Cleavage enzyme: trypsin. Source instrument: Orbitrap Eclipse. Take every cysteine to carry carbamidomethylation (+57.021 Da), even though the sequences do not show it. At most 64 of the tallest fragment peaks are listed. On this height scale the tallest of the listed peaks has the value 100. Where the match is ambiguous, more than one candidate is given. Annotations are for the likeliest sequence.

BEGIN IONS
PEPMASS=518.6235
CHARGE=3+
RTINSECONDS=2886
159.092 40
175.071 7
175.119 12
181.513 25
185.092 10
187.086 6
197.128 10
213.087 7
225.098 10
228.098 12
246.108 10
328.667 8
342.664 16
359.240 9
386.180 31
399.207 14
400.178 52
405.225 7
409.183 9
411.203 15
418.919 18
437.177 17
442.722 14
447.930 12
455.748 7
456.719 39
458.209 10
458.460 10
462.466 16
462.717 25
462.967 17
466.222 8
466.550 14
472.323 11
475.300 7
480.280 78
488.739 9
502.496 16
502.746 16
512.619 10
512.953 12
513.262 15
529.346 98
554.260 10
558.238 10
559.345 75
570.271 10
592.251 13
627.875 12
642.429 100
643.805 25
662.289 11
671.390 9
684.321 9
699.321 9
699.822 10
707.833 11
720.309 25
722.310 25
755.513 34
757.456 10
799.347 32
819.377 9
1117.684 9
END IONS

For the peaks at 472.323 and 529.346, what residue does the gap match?
Gap: 57.023 | Match: glycine (G) | Residue mass: 57.021

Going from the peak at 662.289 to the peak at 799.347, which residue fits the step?
Gap of 137.058 observed, consistent with residue mass 137.059 for histidine (H).

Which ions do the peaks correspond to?
ion	m/z
y1	175.119
y3	359.240
y4	472.323
y5	529.346
y6	642.429
y7	755.513
y9++	475.300
y11	1117.684
y11++	559.345
y12++	627.875
y12+++	418.919
y13++	671.390
y13+++	447.930
y14+++	480.280
b2	213.087
b4	437.177
b7	662.289
b8	799.347
b8++	400.178
b9++	456.719
b10++	513.262
a2	185.092
a4	409.183
prec-H2O+++	512.619
prec-NH3+++	512.953
int(SH)	225.098

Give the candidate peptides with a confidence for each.
- DPSHPAGHLLGLLAR [very high]